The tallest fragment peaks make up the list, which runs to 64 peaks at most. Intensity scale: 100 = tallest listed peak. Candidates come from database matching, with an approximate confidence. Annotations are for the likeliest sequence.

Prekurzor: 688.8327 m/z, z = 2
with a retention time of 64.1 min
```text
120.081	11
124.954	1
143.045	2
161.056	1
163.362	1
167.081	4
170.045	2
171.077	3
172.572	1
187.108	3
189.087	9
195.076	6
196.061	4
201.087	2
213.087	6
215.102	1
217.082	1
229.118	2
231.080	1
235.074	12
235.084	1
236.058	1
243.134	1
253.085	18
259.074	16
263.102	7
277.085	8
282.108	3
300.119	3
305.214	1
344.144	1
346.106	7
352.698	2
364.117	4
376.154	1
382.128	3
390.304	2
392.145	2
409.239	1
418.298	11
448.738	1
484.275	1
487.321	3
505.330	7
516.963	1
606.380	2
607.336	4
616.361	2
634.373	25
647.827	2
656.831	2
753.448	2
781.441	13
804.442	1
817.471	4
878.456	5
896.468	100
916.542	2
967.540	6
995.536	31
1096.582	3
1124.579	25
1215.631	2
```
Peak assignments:
253.085 → y2 +M(ox)S
382.128 → y3 +E
418.298 → b1 +(tmtpro)-L
505.330 → b2 +S
634.373 → b3 +E
781.441 → b4 +F
896.468 → b5 +D
995.536 → b6 +V
1124.579 → b7 +E
189.087 → y2-64
235.074 → y2-18
364.117 → y3-18
487.321 → b2-18
616.361 → b3-18
878.456 → b5-18
390.304 → a1
606.380 → a3
753.448 → a4
967.540 → a6
1096.582 → a7
656.831 → precursor-64^2
187.108 → int. DV-28
215.102 → int. DV
217.082 → int. SE
229.118 → int. VE
259.074 → int. EM(ox)-18
263.102 → int. FD
277.085 → int. EM(ox)
344.144 → int. DVE
376.154 → int. VEM(ox)
392.145 → int. EFD
120.081 → Imm-F
305.214 → cleaved tag
What it could be:
1. (tmtpro)-LSEFDVEM(ox)S: 99%
Calculated mass: 1375.6502 Da | Share of listed intensity explained: 82% | Backbone bonds with an ion: 7 of 8 | From protein: Thimet oligopeptidase (Thop1, Q8C1A5) | Position in protein: 105-113 | Organism: Mus musculus | Precursor neutral mass: 1375.651 Da | Specificity: one end was not made by the enzyme

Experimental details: The sample was sourced from Mus musculus. Conditions of this sample: extract: streptavidin-enriched biotinylated proteins; fraction: fraction 1. Digestion was done with trypsin. Fragmentation was done with HCD.